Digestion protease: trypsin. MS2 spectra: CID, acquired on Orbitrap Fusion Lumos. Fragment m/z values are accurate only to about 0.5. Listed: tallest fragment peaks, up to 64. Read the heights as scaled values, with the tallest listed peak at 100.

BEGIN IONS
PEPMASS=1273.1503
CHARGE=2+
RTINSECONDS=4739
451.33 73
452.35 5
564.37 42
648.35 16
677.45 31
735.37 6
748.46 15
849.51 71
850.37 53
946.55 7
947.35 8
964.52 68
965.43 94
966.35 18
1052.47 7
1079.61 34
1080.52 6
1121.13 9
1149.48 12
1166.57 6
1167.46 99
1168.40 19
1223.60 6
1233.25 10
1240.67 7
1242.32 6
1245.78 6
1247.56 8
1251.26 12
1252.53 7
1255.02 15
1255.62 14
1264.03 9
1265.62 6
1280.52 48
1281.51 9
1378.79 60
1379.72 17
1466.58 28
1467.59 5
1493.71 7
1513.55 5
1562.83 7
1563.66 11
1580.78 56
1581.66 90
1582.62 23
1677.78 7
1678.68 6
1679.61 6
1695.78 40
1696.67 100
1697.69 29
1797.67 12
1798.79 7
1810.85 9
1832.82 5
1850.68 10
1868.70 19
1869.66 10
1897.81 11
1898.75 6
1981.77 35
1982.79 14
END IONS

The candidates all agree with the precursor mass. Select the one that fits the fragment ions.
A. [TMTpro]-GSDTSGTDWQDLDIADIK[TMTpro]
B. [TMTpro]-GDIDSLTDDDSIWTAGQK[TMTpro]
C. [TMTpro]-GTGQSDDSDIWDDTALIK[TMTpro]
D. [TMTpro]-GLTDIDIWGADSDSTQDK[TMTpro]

Chosen: C ([TMTpro]-GTGQSDDSDIWDDTALIK[TMTpro]).

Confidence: 0.99
What each peak is: 451.33 y1; 452.35 y1 isotope; 564.37 y2; 648.35 b4; 677.45 y3; 735.37 b5; 748.46 y4; 849.51 y5; 946.55 y6-H2O; 947.35 b7-H2O; 964.52 y6; 965.43 b7; 966.35 b7 isotope; 1052.47 b8; 1079.61 y7; 1080.52 y7 isotope; 1149.48 b9-H2O; 1167.46 b9; 1168.40 b9 isotope; 1247.56 y8-H2O; 1252.53 a10; 1264.03 p-H2O 2+; 1265.62 y8; 1280.52 b10; 1281.51 b10 isotope; 1378.79 y9; 1379.72 y9 isotope; 1466.58 b11; 1467.59 b11 isotope; 1493.71 y10; 1562.83 y11-H2O; 1563.66 b12-H2O; 1580.78 y11; 1581.66 b12; 1582.62 b12 isotope; 1677.78 y12-H2O; 1695.78 y12; 1696.67 b13; 1697.69 b13 isotope; 1797.67 b14; 1798.79 b14 isotope; 1810.85 y13; 1850.68 b15-H2O; 1868.70 b15; 1869.66 b15 isotope; 1897.81 y14; 1898.75 y14 isotope; 1981.77 b16; 1982.79 b16 isotope